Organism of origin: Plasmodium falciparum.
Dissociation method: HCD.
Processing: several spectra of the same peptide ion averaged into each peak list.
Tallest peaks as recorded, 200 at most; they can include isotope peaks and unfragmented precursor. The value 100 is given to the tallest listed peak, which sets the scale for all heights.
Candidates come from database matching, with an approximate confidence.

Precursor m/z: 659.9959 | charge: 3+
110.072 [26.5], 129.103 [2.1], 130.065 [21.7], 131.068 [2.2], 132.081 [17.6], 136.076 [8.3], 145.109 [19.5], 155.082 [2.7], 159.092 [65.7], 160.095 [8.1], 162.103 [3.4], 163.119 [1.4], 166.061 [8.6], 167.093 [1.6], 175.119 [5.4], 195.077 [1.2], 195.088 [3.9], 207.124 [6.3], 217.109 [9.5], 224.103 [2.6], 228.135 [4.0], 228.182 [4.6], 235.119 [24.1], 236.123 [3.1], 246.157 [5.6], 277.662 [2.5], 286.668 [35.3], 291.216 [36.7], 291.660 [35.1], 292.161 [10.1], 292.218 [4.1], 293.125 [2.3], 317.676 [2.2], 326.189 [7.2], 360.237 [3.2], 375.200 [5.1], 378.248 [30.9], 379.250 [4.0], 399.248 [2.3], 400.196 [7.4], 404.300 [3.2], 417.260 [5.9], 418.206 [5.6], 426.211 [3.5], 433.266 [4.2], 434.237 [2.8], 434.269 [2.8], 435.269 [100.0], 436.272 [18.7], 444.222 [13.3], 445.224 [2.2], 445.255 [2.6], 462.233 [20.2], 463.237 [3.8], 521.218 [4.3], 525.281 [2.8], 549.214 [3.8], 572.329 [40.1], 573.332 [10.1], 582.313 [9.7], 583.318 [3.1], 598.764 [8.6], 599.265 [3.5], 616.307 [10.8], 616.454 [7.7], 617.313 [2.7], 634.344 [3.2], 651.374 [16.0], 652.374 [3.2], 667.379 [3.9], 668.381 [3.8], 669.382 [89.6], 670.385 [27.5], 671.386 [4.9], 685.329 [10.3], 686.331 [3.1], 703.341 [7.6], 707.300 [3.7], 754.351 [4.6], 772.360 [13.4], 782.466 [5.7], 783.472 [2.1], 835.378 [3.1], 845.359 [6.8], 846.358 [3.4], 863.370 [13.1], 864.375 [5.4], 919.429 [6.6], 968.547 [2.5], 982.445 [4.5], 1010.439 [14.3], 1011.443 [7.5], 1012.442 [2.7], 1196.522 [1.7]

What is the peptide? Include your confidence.
(itraq4)-ETSPGSC(cam)FWLPHGSK(itraq4)
Match confidence: 99%
Next best: none close

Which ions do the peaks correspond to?
imm(H): 110.072
whole tag: 145.109
int PG: 155.082
imm(W): 159.092
imm(W) isotope: 160.095
int HG-CO: 167.093
int HG: 195.088
int PH-CO: 207.124
int PH: 235.119
int PH isotope: 236.123
a1: 246.157
y4-H2O^2: 277.662
y4^2: 286.668
y1: 291.216
y1 isotope: 292.218
y5-H2O^2: 326.189
y2-H2O: 360.237
b2: 375.200
y2: 378.248
y2 isotope: 379.250
y3-H2O: 417.260
a3: 434.237
y3: 435.269
y3 isotope: 436.272
b3-H2O: 444.222
b3-H2O isotope: 445.224
b3: 462.233
b3 isotope: 463.237
int PGSC(cam)F: 549.214
y4: 572.329
y4 isotope: 573.332
b5: 616.307
b5 isotope: 617.313
y5-H2O: 651.374
y5-H2O isotope: 652.374
y5: 669.382
y5 isotope: 670.385
y5 2nd isotope: 671.386
b6-H2O: 685.329
b6-H2O isotope: 686.331
b6: 703.341
b12^2: 772.360
y6: 782.466
y6 isotope: 783.472
b14-H2O^2: 835.378
b7-H2O: 845.359
b7-H2O isotope: 846.358
b7: 863.370
b7 isotope: 864.375
y7: 968.547
a8: 982.445
b8: 1010.439
b8 isotope: 1011.443
b8 2nd isotope: 1012.442
b9: 1196.522